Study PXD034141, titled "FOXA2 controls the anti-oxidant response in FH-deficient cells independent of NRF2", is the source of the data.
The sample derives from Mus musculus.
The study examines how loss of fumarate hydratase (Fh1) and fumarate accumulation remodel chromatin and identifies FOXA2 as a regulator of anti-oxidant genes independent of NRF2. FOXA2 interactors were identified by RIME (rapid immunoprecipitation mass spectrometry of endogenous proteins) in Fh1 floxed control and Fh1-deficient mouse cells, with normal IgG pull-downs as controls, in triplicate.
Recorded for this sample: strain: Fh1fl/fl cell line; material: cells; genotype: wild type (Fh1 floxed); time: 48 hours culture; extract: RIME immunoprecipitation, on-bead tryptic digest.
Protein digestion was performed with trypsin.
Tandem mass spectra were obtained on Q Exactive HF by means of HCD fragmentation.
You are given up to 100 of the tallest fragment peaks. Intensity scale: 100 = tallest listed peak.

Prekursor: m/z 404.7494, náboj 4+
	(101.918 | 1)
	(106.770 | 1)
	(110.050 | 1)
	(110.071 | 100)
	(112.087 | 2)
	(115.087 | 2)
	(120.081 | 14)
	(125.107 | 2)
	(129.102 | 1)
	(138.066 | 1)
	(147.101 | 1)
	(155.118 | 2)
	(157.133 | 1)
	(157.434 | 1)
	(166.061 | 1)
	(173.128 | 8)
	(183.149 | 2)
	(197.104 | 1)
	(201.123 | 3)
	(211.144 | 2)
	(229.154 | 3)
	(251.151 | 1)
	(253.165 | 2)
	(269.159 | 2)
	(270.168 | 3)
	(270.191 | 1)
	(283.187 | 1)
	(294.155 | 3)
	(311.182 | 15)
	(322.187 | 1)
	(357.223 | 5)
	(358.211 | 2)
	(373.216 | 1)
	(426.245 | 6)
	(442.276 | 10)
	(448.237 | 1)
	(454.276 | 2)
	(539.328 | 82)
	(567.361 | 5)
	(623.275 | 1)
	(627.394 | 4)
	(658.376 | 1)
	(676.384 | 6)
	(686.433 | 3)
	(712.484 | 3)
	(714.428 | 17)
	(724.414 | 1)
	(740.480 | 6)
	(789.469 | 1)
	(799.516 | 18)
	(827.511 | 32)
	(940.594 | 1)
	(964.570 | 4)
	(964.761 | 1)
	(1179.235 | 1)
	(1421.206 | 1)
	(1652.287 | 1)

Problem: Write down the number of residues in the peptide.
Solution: Residue count: 14.

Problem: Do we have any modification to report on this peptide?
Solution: Negative.

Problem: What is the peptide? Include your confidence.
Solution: LSLRPIFLHPGRPL
Estimated confidence: 98%

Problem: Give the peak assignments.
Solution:
  110.071 imm(H)
  112.087 imm(R-NH3)
  120.081 imm(F)
  173.128 a2
  201.123 b2
  211.144 y2-H2O
  229.154 y2
  251.151 LH internal
  270.168 y5++
  270.191 LR internal
  311.182 PGR internal
  357.223 SLR internal
  358.211 PIF internal
  442.276 y4
  448.237 HPGR internal
  454.276 SLRP internal
  539.328 y5
  567.361 b5
  676.384 y6
  789.469 y7
  799.516 a7
  827.511 b7
  940.594 b8